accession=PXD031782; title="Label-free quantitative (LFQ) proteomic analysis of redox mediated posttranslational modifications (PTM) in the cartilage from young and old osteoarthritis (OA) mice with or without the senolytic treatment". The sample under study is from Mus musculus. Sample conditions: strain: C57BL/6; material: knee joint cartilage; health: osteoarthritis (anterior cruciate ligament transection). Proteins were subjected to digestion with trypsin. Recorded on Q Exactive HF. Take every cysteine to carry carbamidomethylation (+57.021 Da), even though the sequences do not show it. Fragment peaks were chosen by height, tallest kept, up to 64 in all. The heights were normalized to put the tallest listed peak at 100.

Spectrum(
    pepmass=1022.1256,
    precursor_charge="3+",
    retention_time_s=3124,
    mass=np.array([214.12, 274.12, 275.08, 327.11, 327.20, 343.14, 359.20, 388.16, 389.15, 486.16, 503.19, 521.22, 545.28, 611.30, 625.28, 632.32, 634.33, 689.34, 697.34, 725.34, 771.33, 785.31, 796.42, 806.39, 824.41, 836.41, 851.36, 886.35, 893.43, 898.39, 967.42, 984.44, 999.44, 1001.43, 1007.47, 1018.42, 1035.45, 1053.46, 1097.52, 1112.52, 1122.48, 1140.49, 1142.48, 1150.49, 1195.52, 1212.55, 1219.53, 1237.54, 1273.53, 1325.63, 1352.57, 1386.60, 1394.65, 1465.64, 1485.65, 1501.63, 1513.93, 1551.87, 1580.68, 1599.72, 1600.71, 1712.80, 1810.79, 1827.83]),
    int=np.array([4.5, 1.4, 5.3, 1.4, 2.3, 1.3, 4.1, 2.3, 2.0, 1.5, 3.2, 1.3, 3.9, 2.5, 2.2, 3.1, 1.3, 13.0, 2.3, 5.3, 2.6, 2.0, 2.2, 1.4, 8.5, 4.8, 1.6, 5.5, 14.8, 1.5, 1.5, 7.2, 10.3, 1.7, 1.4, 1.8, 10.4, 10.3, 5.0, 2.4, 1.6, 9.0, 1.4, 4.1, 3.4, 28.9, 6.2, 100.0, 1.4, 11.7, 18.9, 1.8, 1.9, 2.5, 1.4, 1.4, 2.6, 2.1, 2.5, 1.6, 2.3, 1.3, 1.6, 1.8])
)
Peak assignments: [(1237.54, "y11"), (1212.55, "b10"), (1352.57, "y12"), (893.43, "y8"), (689.34, "y6"), (1325.63, "b11"), (1035.45, "y9-18"), (1053.46, "y9"), (1140.49, "y10"), (824.41, "b7"), (984.44, "b8"), (1219.53, "y11-18"), (275.08, "internal-CN"), (725.34, "b6"), (1097.52, "b9"), (836.41, "y7"), (214.12, "b2"), (359.20, "y3"), (545.28, "y4"), (1195.52, "b10-17"), (503.19, "internal-DICN"), (632.32, "y5"), (1465.64, "y13"), (388.16, "internal-ICN"), (697.34, "a6"), (327.20, "b3"), (796.42, "a7"), (389.15, "internal-CLD"), (1827.83, "b15"), (1122.48, "y10-18"), (1599.72, "b13"), (1810.79, "b15-17"), (806.39, "b7-18"), (1485.65, "b12"), (274.12, "internal-CL"), (1712.80, "b14")]
Putative IDs:
  NVLTCHVCLDICNIDPSCGFGSWRPS: 99%
Formula: C129H198N38O41S4
Calculated mass: 3063.3460 Da
Explained intensity: 83%
Source protein: Collagen alpha-3(VI) chain (Col6a3, E9PWQ3)
Taxon: Mus musculus
Precursor neutral mass: 3063.355 Da
Peptide ends: one end was not made by the enzyme